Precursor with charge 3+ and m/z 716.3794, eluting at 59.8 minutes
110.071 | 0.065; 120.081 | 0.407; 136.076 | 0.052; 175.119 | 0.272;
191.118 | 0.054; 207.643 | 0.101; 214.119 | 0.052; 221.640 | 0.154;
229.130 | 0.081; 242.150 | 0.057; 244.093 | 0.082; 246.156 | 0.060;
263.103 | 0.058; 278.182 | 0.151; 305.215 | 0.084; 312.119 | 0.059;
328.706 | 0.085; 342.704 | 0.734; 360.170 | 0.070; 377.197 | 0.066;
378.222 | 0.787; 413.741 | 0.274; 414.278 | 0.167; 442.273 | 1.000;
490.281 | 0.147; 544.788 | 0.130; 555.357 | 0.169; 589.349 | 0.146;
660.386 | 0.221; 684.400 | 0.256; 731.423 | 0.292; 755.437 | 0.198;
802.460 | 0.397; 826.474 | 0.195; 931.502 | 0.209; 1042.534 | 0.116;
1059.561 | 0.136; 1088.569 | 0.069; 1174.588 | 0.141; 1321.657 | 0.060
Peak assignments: imm(H) 110.071, imm(F) 120.081, y1+ 175.119, int AAA 214.119, b1++ 221.640, y2-NH3+ 229.130, int AAV 242.150, int DQ 244.093, y2+ 246.156, int FD 263.103, b2++ 278.182, whole tag 305.215, b3++ 342.704, y3-NH3+ 360.170, y3+ 377.197, b4++ 378.222, b5++ 413.741, a1+ 414.278, b1+ 442.273, y4+ 490.281, b7++ 544.788, b2+ 555.357, y5+ 589.349, y6+ 660.386, b3+ 684.400, y7+ 731.423, b4+ 755.437, y8+ 802.460, b5+ 826.474, y9+ 931.502, y10-NH3+ 1042.534, y10+ 1059.561, b7+ 1088.569, y11+ 1174.588, y12+ 1321.657
Top candidate: [+304.2071]-HIEAAFDQEAAAVLMAR, probability 0.99
Modifications: a TMTpro tag on the N-terminus | Formula: C88[13C]7H152N24[15N]2O28S | Theoretical neutral mass: 2146.1166 Da | Share of listed intensity explained: 96% | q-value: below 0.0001 | Protein's organism: Homo sapiens | Precursor neutral mass: 2146.116 Da

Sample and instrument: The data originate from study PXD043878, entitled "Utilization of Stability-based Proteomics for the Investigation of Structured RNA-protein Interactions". organism=Homo sapiens. Conditions of this sample: strain: LNCaP; material: nuclear lysate. The digest was prepared with trypsin. How were the spectra acquired? On Orbitrap Exploris 480, using HCD.